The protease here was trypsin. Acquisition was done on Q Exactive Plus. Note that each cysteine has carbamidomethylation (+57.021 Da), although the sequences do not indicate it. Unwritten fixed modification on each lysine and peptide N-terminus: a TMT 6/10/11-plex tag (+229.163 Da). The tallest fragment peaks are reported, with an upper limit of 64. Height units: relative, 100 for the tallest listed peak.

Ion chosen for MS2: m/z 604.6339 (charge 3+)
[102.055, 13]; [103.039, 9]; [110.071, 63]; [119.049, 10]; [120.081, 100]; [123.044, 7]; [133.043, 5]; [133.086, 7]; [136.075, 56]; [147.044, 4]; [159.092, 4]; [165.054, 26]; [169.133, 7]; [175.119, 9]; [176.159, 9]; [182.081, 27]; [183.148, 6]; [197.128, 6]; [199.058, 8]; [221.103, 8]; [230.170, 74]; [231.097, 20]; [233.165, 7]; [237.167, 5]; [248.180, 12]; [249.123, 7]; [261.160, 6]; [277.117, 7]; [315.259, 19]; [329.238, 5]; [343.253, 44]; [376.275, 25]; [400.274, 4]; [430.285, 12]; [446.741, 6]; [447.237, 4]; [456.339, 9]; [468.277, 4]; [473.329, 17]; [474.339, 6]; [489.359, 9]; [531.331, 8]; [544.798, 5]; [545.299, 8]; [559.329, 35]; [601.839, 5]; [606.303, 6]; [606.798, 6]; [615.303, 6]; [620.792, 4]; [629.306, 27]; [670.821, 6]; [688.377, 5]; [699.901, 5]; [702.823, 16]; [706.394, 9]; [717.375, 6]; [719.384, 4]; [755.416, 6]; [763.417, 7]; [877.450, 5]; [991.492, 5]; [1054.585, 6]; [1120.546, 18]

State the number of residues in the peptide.
It contains 13 residues.

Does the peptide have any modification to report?
Yes. Modification(s): oxidation on M10.

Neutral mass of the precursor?
1810.880 Da, found by subtracting 1.00728 from the m/z and multiplying the difference by 3.

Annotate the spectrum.
y1 +Y = 182.081, b1 +I = 343.253, b2 +S = 430.285, b3 +E = 559.329, b4 +F = 706.394, b5 +G = 763.417, b8 +NNE = 1120.546, b9++ +H = 629.306, b10++ +M(ox) = 702.823, b9-NH3++ = 620.792, a1 = 315.259, a3 = 531.331, EF-CO internal = 249.123, EF internal = 277.117, E immonium = 102.055, H immonium = 110.071, F immonium = 120.081, Y immonium = 136.075, cleaved tag = 230.170

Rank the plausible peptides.
ISEFGNNEHM(ox)ILY [99%]

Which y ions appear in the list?
y1.

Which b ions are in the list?
b1, b2, b3, b4, b5, b8, b9 and b10.